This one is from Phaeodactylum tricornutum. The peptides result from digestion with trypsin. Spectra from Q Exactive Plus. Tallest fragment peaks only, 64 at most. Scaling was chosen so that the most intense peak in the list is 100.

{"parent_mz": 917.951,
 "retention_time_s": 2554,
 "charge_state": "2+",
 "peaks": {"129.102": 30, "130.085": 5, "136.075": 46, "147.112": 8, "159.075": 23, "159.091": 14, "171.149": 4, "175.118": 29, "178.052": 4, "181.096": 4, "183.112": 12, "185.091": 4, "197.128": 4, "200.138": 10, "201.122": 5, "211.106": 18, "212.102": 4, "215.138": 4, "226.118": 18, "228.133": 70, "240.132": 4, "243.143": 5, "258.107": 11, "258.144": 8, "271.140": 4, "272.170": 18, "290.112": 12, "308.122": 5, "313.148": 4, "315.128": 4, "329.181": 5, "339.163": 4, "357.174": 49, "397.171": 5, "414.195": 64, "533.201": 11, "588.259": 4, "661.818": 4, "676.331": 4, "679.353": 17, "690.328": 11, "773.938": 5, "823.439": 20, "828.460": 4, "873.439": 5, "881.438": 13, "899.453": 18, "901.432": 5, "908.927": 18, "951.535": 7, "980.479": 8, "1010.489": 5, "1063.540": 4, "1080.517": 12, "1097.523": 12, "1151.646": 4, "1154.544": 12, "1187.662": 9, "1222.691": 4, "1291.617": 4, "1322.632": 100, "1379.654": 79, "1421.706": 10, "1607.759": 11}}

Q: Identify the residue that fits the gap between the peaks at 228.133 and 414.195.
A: The distance between the peaks is 186.062, which fits the residue mass of glutamate (E) with carbamidomethylation, 186.064.

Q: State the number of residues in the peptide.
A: Its length is 15 residues.

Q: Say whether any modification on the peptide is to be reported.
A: Yes, the peptide is modified: carbamidomethylation on E3.

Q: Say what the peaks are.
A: imm(Y) (136.08) | y1 (175.12) | int(VP) (197.13) | a2 (200.14) | b2-NH3 (211.11) | int(PQ) (226.12) | b2 (228.13) | y2 (272.17) | int(PQS) (313.15) | int(QE[+57.0215]) (315.13) | b3-NH3 (397.17) | b3 (414.20) | y11^2 (661.82) | y5 (679.35) | y7 (881.44) | y8 (1010.49) | y9 (1097.52) | y11 (1322.63) | y12 (1421.71) | y13 (1607.76)

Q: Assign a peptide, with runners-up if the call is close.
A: VQE[+57.0215]VPQSETTPFYPR
Probability correct: 0.90

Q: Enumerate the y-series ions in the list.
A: y1, y2, y5, y7, y8, y9, y11, y12 and y13.

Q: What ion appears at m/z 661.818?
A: The ion y11^2 accounts for m/z 661.818: the last 11 residues (PQSETTPFYPR), charge 2+.

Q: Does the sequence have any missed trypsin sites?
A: It has none.